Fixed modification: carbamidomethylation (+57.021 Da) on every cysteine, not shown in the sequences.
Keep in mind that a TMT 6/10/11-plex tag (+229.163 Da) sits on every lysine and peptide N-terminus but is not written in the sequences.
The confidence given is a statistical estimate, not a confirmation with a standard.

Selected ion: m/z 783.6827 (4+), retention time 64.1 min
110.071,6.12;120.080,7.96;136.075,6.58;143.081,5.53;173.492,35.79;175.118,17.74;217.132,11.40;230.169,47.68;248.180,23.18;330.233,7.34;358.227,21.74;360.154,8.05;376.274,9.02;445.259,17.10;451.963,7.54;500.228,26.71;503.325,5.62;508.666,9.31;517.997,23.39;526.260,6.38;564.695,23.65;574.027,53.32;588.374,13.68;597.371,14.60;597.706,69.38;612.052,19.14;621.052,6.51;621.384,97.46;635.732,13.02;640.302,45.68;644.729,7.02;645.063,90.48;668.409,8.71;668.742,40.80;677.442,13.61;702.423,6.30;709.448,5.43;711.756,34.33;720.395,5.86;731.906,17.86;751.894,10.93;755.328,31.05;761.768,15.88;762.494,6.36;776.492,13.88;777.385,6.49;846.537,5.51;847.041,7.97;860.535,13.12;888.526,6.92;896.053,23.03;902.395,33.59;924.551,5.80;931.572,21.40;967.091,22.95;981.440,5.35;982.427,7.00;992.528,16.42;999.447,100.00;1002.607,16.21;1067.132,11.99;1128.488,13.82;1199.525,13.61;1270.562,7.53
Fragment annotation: F immonium 120.080, Y immonium 136.075, int. AA 143.081, y1 175.118, cleaved tag 230.169, a1 330.233, b1 358.227, int. PFD 360.154, b2 445.259, b6 3+ 451.963, y8 2+ 500.228, b8 3+ 517.997, y4 526.260, b10 3+ 574.027, b11 3+ 597.706, b12 3+ 621.384, y5 640.302, b13 3+ 645.063, b14 3+ 668.742, b6 2+ 677.442, b15 3+ 711.756, y6 755.328, b8 2+ 776.492, b10 2+ 860.535, b11 2+ 896.053, y7 902.395, b12 2+ 931.572, b13 2+ 967.091, y8-H2O 981.440, y8-NH3 982.427, y8 999.447, b14 2+ 1002.607, b15 2+ 1067.132, y9 1128.488, y10 1199.525, y11 1270.562
Best match: QSPPKKPTPAAAAAEPFDNSTYR - 99%
Mods: only the fixed ones
Formula: C132[13C]12H226N33[15N]3O41
Theoretical neutral mass: 3130.7020 Da
Precursor mass error: -0.1 ppm
Share of listed intensity explained: 75%
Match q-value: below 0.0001
Taxon: Sus scrofa
Precursor neutral mass: 3130.702 Da
Stretches of unproven order: P3-K6, P7-T8, P9-A10, S20-Y22

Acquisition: Sample species: Sus scrofa domesticus. Sample conditions: strain: Large White; material: myocardial tissue. Enzyme used for proteolysis: trypsin. Setup: Orbitrap Fusion, HCD.